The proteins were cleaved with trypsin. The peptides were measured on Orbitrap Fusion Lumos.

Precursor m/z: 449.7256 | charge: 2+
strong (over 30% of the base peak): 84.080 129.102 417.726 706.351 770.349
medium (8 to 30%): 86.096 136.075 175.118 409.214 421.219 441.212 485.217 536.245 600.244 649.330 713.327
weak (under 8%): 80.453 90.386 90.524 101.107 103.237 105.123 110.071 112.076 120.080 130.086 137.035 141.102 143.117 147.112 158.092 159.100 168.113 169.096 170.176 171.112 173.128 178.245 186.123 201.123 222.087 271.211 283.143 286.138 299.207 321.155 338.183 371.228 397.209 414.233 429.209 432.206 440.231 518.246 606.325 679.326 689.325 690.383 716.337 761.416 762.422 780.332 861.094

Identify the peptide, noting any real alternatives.
KGIDM(+15.99)YR
Posterior probability: 0.99

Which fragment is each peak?
706.351 = y6-CH4SO | 84.080 = imm K-NH3 | 770.349 = y6 | 417.726 = parent-CH4SO++ | 536.245 = y4-CH4SO | 441.212 = parent-NH3++ | 600.244 = y4 | 421.219 = y3-CH4SO | 175.118 = y1 | 136.075 = imm Y | 649.330 = y5-CH4SO | 713.327 = y5 | 86.096 = imm L/I | 485.217 = y3 | 169.096 = b2-NH3 | 299.207 = b3 | 101.107 = a1 | 186.123 = b2 | 158.092 = y1-NH3 | 414.233 = b4 | 338.183 = y2 | 321.155 = y2-NH3 | 271.211 = a3 | 286.138 = int GID | 168.113 = b2-H2O | 397.209 = b4-NH3

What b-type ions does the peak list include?
b2, b3 and b4.

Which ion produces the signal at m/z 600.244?
The ion observed at m/z 600.244 is y4. It represents the last 4 residues (DMYR), charge 1+.